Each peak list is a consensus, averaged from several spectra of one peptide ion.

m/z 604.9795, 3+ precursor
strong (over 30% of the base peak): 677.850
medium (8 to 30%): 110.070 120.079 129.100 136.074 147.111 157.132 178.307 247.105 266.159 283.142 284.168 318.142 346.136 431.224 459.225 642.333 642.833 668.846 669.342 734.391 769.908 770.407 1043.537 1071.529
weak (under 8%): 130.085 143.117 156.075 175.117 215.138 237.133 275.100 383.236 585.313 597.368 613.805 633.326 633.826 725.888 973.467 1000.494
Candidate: E[-18.0106]YAIANDRDSVTLVHK
Assignment confidence: 0.99
Modifications: cyclisation to pyroglutamate on E1; Molecular formula: C79H125N23O26; Calculated monoisotopic mass: 1811.9166 Da; From protein: Isocitrate dehydrogenase [NADP] (icd, P08200); Protein positions: 215-230; Species: Escherichia coli; Stretches of unproven order: E1-Y2, D7-V11, T12-L13
Annotation: 110.07 = immonium H, 129.10 = y1-H2O, 130.09 = y1-NH3, 136.07 = immonium Y, 147.11 = y1, 215.14 = internal TL, 237.13 = internal VH, 247.11 = a2, 266.16 = y2-H2O, 275.10 = b2, 284.17 = y2, 318.14 = a3, 346.14 = b3, 383.24 = y3, 585.31 = y10++, 597.37 = y5, 633.33 = y11-H2O++, 633.83 = y11-H2O++ isotope, 642.33 = y11++, 642.83 = y11++ isotope, 668.85 = y12-H2O++, 669.34 = y12-NH3++, 677.85 = y12++, 734.39 = y13++, 769.91 = y14++, 770.41 = y14++ isotope

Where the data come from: The sample material stems from Escherichia coli. Peptides were fragmented with HCD.